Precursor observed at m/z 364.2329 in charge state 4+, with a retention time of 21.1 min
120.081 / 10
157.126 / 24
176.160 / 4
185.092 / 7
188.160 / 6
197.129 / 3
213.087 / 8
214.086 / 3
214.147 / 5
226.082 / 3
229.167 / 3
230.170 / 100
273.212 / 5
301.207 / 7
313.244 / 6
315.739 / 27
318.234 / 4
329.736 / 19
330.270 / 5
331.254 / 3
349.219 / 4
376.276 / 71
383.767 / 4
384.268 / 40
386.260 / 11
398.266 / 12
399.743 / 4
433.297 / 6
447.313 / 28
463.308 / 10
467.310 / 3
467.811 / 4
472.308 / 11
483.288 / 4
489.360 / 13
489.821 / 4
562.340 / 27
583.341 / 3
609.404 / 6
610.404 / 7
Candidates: {"[+229.1629]-AK[+229.1629]HPDAK[+229.1629]": 0.99}
Theoretical neutral mass: 1452.9021 Da; Mass error: +0.2 ppm; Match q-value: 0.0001; Protein: Transcription factor A, mitochondrial (Tfam, P40630); Location: 69-75; Taxon: Mus musculus; Residues the ladder does not order: none
Annotation:
120.081 / 10 [n/a]
157.126 / 24 [n/a]
176.160 / 4 [n/a]
185.092 / 7 [n/a]
188.160 / 6 [n/a]
197.129 / 3 [n/a]
213.087 / 8 [n/a]
214.086 / 3 [n/a]
214.147 / 5 [n/a]
226.082 / 3 [n/a]
229.167 / 3 [n/a]
230.170 / 100 [whole tag]
273.212 / 5 [a(1)]
301.207 / 7 [b(1)]
313.244 / 6 [n/a]
315.739 / 27 [n/a]
318.234 / 4 [n/a]
329.736 / 19 [b(2)^2+]
330.270 / 5 [n/a]
331.254 / 3 [n/a]
349.219 / 4 [n/a]
376.276 / 71 [y(1)]
383.767 / 4 [n/a]
384.268 / 40 [n/a]
386.260 / 11 [n/a]
398.266 / 12 [b(3)^2+]
399.743 / 4 [n/a]
433.297 / 6 [n/a]
447.313 / 28 [y(2)]
463.308 / 10 [n/a]
467.310 / 3 [n/a]
467.811 / 4 [n/a]
472.308 / 11 [n/a]
483.288 / 4 [n/a]
489.360 / 13 [n/a]
489.821 / 4 [n/a]
562.340 / 27 [y(3)]
583.341 / 3 [n/a]
609.404 / 6 [n/a]
610.404 / 7 [n/a]

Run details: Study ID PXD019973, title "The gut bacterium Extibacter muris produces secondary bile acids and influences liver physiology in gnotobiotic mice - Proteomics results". The sample is from Mus musculus. Experimental condition: material: liver. Digestion enzyme: trypsin. Data acquired on Q Exactive HF.